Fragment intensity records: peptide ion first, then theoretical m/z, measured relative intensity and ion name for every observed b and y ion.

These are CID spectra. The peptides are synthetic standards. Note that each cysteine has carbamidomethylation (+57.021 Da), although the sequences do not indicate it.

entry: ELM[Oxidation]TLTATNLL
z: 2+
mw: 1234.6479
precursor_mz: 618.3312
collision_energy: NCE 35
mzs: [993.529,705.349,632.361,604.301,531.314,243.134]
intensities: [75.00,25.00,50.00,100.00,25.00,75.00]
assignment: ["y9","b6","y6","b5","y5","b2"]

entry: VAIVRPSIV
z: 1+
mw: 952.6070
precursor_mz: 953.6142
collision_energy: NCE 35
mzs: [854.546,836.535,783.509,723.451,670.425,636.419,571.356,539.366,415.255,383.265,284.197]
intensities: [100.00,52.00,3.00,8.00,5.00,1.00,4.00,58.98,12.00,5.00,4.00]
assignment: ["y8","b8","y7","b7","y6","b6","y5","b5","y4","b4","b3"]

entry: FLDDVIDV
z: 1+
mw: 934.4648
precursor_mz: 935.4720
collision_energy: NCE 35
mzs: [818.393,788.404,703.366,675.320,590.282,560.293,491.214,445.266,376.187]
intensities: [62.01,48.00,100.00,24.00,60.01,6.00,10.00,5.00,5.00]
assignment: ["b7","y7","b6","y6","b5","y5","b4","y4","b3"]

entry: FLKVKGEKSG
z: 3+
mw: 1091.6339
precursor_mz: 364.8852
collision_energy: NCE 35
mzs: [704.394,616.418,605.325,488.323,477.230,473.290,465.792,416.748,401.745,352.701,337.223,308.713,303.166,291.166,261.160,239.119,163.071]
intensities: [3.00,2.00,2.00,4.00,17.00,50.00,7.00,100.00,2.00,12.00,1.00,10.00,2.00,3.00,11.00,4.00,2.00]
assignment: ["y7","b5","y6","b4","y5","y9 2+","b8 2+","y8 2+","b7 2+","y7 2+","b6 2+","b5 2+","y6 2+","y3","b2","y5 2+","y2"]

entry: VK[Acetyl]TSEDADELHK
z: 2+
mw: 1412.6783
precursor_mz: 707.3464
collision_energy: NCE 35
mzs: [1267.580,1144.512,1130.521,1043.464,1017.437,956.432,888.395,827.389,773.368,712.362,657.812,641.325,634.294,587.304,572.759,565.764,526.298,522.236,478.720,458.261,444.701,414.198,397.256,387.187,371.229,356.685,284.172,270.181]
intensities: [26.00,100.00,3.00,50.98,6.00,20.00,10.00,24.00,2.00,4.00,28.00,18.99,16.00,22.00,4.00,3.00,14.00,2.00,1.00,4.00,5.00,1.00,7.00,2.00,18.99,4.00,6.00,24.00]
assignment: ["b11","y10","b10","y9","b9","y8","b8","y7","b7","y6","y11 2+","y5","b11 2+","b5","y10 2+","b10 2+","y4","y9 2+","y8 2+","b4","b8 2+","y7 2+","y3","b7 2+","b3","y6 2+","y2","b2"]

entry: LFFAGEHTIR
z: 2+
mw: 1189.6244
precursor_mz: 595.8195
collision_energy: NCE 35
mzs: [1077.548,1016.520,930.479,903.436,802.388,783.411,712.374,665.329,655.352,539.277,536.287,526.310,508.764,479.265,465.743,408.228,392.209,389.251,356.690,288.203,261.160,175.119]
intensities: [2.00,6.00,52.00,4.00,5.00,39.99,54.98,4.00,8.00,29.00,2.00,18.01,3.00,5.00,100.00,17.00,10.00,9.00,4.00,3.00,21.00,1.00]
assignment: ["y9","b9","y8","b8","b7","y7","y6","b6","y5","y9 2+","b5","y4","b9 2+","b4","y8 2+","b3","y7 2+","y3","y6 2+","y2","b2","y1"]

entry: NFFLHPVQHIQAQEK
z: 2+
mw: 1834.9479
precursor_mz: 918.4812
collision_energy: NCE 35
mzs: [1560.807,1432.748,1427.775,1361.711,1314.691,1233.653,1177.632,1120.569,1080.580,983.510,981.511,861.460,855.451,853.453,845.428,787.926,780.907,756.383,716.394,714.391,681.359,659.330,657.849,617.330,603.310,589.320,560.788,522.271,475.251,409.187,404.214]
intensities: [2.00,6.00,4.00,9.00,18.99,11.00,100.00,6.00,4.00,7.00,5.00,7.00,9.00,10.00,27.00,15.00,11.00,2.00,8.00,7.00,5.00,37.01,12.00,1.00,6.00,2.00,2.00,4.00,6.00,18.99,2.00]
assignment: ["b13","b12","y12","b11","y11","b10","y10","b9","y9","b8","y8","y14 2+","b7","y7","b14 2+","y13 2+","b13 2+","b6","y6","y12 2+","b11 2+","b5","y11 2+","b10 2+","y5","y10 2+","b9 2+","b4","y4","b3","y3"]

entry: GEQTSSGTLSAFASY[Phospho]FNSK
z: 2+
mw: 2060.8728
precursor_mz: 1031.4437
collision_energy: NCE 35
mzs: [1915.775,1828.743,1747.757,1714.700,1646.710,1567.631,1559.678,1472.646,1415.624,1324.602,1314.577,1237.570,1201.493,1166.532,1114.460,1043.423,1019.464,1002.933,948.427,938.412,896.355,874.382,861.395,825.318,780.343,748.311,738.286,736.826,708.316,657.792,647.263,601.250,590.242,557.734,503.210,495.256,416.178,348.188,315.130]
intensities: [5.00,3.00,8.00,4.00,12.00,12.00,17.00,34.01,25.00,10.00,25.00,18.01,96.00,24.00,52.98,47.00,11.00,50.98,17.00,20.00,66.99,16.00,16.00,100.00,3.00,6.00,30.00,9.00,3.00,4.00,8.00,2.00,6.00,4.00,4.00,18.01,4.00,5.00,2.00]
assignment: ["b18","b17","y16","b16","y15","b15","y14","y13","y12","b14","y11","b13","y10","b12","y9","y8","b11","y18 2+","b10","y17 2+","y7","y16 2+","b9","y6","y14 2+","b8","y5","y13 2+","y12 2+","y11 2+","b7","y10 2+","b6","y9 2+","b5","y4","b4","y3","b3"]

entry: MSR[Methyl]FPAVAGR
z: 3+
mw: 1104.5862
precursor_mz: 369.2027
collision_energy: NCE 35
mzs: [704.355,570.336,536.265,487.780,473.283,444.264,437.734,402.246,402.215,389.197,359.206,352.681,317.163,303.178,285.672,268.636,237.145,232.140,219.080,201.627,175.119,152.092]
intensities: [16.00,3.00,8.00,60.01,12.00,11.00,8.00,100.00,4.00,16.00,2.00,64.01,24.00,81.98,12.00,2.00,2.00,18.01,3.00,13.00,1.00,1.00]
assignment: ["b6","y6","b4","y9 2+","y5","y8 2+","b8 2+","y4","b7 2+","b3","y7 2+","b6 2+","b5 2+","y3","y6 2+","b4 2+","y5 2+","y2","b2","y4 2+","y1","y3 2+"]